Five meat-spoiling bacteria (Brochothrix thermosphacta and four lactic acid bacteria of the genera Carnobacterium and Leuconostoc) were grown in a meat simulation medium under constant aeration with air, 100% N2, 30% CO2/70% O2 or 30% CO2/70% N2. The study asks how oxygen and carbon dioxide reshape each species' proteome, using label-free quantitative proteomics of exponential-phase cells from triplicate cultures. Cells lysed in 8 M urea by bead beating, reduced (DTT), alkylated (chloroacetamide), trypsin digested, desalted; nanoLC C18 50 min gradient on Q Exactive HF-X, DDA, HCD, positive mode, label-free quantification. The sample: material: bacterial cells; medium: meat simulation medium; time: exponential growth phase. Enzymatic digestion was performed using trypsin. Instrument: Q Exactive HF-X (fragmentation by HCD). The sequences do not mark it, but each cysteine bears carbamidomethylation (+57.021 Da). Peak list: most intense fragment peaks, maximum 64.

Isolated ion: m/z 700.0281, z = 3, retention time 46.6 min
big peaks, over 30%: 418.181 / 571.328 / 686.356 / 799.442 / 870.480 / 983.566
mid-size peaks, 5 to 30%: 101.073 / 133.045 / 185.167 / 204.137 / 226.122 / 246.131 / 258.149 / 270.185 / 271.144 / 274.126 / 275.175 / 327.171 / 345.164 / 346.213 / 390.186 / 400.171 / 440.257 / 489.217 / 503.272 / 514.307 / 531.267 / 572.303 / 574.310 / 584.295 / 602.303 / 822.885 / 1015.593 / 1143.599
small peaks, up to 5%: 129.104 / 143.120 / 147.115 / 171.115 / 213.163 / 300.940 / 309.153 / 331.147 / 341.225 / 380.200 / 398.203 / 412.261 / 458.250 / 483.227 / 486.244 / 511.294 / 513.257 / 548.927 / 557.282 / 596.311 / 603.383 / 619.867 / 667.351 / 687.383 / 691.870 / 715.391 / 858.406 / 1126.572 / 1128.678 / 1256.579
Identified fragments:
483.227,y(8)++
1256.579,y(11)
822.885,y(14)++
858.406,y(15)++
171.115,b(2)
270.185,b(3)
143.120,a(2)
101.073,imm(Q)
Likeliest peptide: GIVLAPQYSGFSTQSYHSR
Match confidence: uncertain, 60%